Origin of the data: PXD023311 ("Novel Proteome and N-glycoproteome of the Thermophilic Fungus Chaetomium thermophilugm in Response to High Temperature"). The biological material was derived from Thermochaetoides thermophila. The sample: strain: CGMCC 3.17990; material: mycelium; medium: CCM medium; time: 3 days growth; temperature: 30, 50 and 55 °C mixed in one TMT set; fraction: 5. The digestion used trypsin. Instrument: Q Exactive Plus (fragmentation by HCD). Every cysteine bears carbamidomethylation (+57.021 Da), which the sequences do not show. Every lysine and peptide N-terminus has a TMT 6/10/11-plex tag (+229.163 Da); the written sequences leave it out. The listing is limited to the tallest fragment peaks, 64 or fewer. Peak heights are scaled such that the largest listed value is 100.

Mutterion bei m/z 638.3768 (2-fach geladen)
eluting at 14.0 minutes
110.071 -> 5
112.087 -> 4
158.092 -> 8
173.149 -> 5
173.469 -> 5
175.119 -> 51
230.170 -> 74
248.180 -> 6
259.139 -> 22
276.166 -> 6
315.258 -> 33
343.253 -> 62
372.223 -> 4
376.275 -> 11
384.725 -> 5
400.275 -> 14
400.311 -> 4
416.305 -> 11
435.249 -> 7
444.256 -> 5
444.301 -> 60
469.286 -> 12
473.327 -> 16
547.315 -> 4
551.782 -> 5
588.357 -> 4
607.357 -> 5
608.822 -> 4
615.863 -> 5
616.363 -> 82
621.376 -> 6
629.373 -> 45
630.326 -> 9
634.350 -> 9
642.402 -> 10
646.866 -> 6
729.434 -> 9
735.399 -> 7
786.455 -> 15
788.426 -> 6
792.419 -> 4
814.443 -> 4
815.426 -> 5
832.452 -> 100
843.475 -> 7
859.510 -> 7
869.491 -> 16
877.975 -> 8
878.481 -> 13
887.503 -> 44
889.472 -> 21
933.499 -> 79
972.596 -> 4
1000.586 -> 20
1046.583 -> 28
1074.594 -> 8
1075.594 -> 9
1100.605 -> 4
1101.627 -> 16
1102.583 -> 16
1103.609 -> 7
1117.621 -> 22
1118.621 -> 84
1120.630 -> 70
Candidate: LTPTSGTITR
Estimated probability: 99%
Alternatives: none
Calculated mass: 1274.7397 Da
Bond coverage: 9 of 9
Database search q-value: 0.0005
Protein match: Putative ABC transporter protein (CTHT_0068740, G0SH54)
Location: 456-465
Protein's organism: Chaetomium thermophilum
Order not shown by the fragments: none
Peaks accounted for: 112.087 Imm-R-NH3; 158.092 y1-NH3; 175.119 y1; 230.170 intact tag; 259.139 y2-NH3; 276.166 y2; 315.258 a1; 343.253 b1; 372.223 y3-NH3; 416.305 a2; 444.301 b2; 547.315 y5; 629.373 precursor-H2O^2; 634.350 y6; 642.402 b4; 729.434 b5; 735.399 y7; 786.455 b6; 814.443 y8-H2O; 815.426 y8-NH3; 832.452 y8; 859.510 a7; 869.491 b7-H2O; 887.503 b7; 933.499 y9; 972.596 a8; 1000.586 b8; 1101.627 b9